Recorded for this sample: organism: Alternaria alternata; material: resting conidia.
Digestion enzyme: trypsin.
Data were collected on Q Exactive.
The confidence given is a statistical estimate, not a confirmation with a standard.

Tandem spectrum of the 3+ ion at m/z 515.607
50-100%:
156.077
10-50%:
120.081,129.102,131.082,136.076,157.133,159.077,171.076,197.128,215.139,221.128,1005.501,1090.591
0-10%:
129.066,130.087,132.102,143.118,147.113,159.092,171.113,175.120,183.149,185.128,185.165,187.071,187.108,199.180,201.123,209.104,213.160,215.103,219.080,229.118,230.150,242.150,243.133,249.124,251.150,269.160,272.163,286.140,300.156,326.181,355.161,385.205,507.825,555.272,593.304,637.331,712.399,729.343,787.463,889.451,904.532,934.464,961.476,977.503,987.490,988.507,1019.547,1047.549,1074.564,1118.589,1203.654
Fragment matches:
ion	m/z
y1 +H	156.08
y2 +I	269.16
y7	889.45
y8 +V	988.51
y11++ +ADV	637.33
b2 +SA	159.08
b3 +I	272.16
y2-H2O	251.15
y10-NH3++	593.30
a2	131.08
internal ADV	286.14
internal IAD	300.16
internal ADVV	385.21
Imm-Y	136.08
Peptide call: SAIADVVAREYTIH, moderate
Precursor neutral mass: 1543.799 Da